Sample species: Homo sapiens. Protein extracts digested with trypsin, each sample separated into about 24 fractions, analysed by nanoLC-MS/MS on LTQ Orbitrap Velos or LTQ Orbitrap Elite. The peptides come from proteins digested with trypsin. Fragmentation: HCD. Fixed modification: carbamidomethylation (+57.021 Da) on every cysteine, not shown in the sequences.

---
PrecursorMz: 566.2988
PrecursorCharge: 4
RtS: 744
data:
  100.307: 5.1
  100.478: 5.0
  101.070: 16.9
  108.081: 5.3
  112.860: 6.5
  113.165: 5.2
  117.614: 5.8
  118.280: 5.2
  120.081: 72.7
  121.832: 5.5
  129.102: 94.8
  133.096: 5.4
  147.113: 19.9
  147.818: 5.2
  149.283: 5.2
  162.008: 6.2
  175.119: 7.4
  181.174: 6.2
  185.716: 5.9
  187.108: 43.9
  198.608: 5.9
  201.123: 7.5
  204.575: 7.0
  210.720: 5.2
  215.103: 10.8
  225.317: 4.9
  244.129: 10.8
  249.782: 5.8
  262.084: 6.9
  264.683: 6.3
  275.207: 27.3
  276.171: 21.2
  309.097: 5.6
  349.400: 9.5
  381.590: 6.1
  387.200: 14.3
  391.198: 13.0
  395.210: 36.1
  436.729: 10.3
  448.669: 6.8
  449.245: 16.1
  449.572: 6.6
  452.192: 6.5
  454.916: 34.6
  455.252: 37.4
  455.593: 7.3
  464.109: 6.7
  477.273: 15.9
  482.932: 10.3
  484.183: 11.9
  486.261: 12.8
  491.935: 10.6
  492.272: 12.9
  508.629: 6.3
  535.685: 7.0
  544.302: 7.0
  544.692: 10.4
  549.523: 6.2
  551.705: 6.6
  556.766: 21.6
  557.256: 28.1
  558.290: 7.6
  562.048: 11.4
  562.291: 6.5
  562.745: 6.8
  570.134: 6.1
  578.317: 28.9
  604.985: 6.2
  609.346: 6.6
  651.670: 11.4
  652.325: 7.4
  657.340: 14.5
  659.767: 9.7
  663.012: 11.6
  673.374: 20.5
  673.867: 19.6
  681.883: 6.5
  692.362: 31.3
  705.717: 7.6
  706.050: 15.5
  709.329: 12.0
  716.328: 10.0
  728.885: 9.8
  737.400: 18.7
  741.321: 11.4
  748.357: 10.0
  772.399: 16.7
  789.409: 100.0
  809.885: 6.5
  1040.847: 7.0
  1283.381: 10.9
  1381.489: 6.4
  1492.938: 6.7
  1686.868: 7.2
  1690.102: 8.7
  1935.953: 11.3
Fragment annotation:
147.113,y1+ +K
275.207,y2+ +K
477.273,y4+ +SD
578.317,y5+ +T
692.362,y6+ +N
789.409,y7+ +P
395.210,y7++
387.200,y10+++ +NQQ
663.012,y17+++
705.717,y18+++ +K
276.171,b2+ +FK
391.198,b3+ +D
748.357,b6+ +LED
609.346,b10++
673.374,b11++ +Q
449.245,b11+++
737.400,b12++ +Q
491.935,b12+++
562.291,b14+++ +PN
129.102,y1-H2O+
187.108,y3-NH3++
772.399,y7-NH3+
244.129,b4-NH3++
728.885,b12-NH3++
562.048,precursor-NH3++++
486.261,int(KDLE)
101.070,immonium Q
120.081,immonium F
492.272,b12+++ iso1
706.050,y18+++ iso1
Match: FKDLEDKKVNQQPNTSDKK, 99%
Mods: none | Calculated monoisotopic mass: 2261.1652 Da | Error: +0.4 ppm | Explained intensity: 55% | Species: Homo sapiens | Observed mass: 2261.166 Da | Residues whose order the peaks leave open: L4-D6, K7-V9, S16-D17